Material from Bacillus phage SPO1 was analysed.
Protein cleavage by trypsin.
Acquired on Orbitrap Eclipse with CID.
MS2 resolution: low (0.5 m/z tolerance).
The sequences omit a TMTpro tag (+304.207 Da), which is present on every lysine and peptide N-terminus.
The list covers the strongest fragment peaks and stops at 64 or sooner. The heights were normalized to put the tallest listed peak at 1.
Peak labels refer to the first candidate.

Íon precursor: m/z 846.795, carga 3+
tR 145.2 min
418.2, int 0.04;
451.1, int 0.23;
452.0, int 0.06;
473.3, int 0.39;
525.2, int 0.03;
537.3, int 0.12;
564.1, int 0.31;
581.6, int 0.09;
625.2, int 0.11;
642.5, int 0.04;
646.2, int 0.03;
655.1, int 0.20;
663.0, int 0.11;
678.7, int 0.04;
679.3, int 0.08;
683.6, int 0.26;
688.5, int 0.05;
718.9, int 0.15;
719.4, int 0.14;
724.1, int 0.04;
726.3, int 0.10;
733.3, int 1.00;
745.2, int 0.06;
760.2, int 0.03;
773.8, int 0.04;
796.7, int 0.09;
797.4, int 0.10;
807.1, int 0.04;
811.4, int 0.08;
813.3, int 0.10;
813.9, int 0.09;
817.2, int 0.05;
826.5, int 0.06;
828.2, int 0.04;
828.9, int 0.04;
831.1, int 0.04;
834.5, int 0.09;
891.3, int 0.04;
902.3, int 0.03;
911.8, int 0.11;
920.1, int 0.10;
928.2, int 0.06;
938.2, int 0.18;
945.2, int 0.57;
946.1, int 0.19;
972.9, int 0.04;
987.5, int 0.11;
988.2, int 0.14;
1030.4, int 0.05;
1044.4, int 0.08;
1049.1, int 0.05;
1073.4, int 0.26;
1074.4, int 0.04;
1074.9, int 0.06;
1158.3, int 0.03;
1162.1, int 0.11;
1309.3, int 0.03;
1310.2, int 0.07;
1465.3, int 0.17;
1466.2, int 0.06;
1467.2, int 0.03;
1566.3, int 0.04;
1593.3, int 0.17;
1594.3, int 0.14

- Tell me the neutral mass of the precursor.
  Subtract 1.00728 from the m/z and multiply the result by 3: 2537.363 Da.

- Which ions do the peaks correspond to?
  451.1 = y(1), 564.1 = y(2), 663.0 = y(3), 945.2 = y(6), 473.3 = y(6)++, 1073.4 = y(7), 537.3 = y(7)++, 688.5 = y(10)++, 745.2 = y(11)++, 920.1 = b(6), 1049.1 = b(7), 1162.1 = b(8), 581.6 = b(8)++, 1309.3 = b(9), 655.1 = b(9)++, 683.6 = b(10)++, 1465.3 = b(11), 733.3 = b(11)++, 1593.3 = b(12), 797.4 = b(12)++, 938.2 = b(15)++, 988.2 = b(16)++, 1044.4 = b(17)++, 831.1 = y(5)-NH3, 928.2 = y(6)-NH3, 724.1 = b(11)-H2O++, 452.0 = y(1) isotope, 946.1 = y(6) isotope, 1074.4 = y(7) isotope, 1466.2 = b(11) isotope, 1594.3 = b(12) isotope

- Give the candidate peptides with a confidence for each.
  SDNIGEEIM(ox)GVQPNAVLK - firm, 99%

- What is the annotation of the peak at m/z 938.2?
  m/z 938.2 = b(15)++; the first 15 residues (SDNIGEEIMGVQPNA), charge 2+.

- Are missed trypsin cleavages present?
  There are none.